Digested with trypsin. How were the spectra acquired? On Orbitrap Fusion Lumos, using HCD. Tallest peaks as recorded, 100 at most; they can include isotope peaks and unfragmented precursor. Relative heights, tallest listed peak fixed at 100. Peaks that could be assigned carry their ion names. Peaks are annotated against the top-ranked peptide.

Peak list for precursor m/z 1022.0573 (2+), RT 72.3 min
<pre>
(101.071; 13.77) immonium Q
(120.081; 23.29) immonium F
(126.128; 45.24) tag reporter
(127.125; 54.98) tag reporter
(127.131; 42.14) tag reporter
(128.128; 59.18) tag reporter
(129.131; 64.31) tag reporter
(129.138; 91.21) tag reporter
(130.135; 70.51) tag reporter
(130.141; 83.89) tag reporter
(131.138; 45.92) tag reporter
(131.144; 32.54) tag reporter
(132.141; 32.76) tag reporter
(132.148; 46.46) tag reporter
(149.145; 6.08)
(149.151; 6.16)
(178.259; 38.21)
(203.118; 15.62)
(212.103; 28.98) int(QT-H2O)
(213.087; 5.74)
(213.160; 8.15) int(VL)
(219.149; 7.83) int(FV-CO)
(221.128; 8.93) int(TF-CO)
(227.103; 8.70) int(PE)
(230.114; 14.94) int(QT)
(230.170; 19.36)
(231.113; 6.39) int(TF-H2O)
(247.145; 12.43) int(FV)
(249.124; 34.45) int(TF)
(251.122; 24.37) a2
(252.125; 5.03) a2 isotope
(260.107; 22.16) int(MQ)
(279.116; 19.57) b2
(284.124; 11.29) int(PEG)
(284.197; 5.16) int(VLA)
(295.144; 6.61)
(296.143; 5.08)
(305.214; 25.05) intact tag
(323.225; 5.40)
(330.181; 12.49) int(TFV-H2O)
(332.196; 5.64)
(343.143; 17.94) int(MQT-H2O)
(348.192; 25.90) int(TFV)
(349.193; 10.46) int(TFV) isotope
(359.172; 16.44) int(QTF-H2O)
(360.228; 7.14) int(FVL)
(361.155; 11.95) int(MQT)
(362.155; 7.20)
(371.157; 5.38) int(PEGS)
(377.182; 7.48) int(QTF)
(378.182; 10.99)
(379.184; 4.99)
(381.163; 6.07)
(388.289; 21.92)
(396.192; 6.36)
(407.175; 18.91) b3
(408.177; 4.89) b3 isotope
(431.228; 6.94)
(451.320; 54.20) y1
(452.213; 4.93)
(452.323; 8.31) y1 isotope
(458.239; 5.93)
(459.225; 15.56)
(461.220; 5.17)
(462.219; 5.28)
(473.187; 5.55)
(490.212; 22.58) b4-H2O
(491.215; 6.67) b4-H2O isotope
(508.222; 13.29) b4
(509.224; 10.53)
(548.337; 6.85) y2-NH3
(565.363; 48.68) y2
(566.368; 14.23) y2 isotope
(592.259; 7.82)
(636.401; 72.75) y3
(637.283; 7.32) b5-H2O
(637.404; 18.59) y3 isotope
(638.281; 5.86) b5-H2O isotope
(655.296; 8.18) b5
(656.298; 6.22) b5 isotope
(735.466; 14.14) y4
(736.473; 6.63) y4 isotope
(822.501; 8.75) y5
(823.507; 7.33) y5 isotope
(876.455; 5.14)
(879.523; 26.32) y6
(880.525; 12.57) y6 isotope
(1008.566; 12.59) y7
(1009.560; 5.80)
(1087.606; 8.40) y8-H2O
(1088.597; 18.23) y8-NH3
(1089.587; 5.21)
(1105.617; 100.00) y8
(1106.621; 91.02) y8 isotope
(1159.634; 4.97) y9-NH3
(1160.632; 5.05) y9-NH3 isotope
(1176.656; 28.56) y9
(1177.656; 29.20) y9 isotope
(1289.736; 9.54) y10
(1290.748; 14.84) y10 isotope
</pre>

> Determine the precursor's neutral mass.
From (m/z − 1.00728) × 2 we get 2042.100 Da.

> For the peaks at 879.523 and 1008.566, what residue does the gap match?
The difference is 129.043, which corresponds to glutamate (E), residue mass 129.043.

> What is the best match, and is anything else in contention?
#1 FMQTFVLAPEGSVANK[TMTpro] (prob. 0.90)

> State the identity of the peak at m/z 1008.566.
The signal at m/z 1008.566 is annotated y7: the last 7 residues (EGSVANK), charge 1+.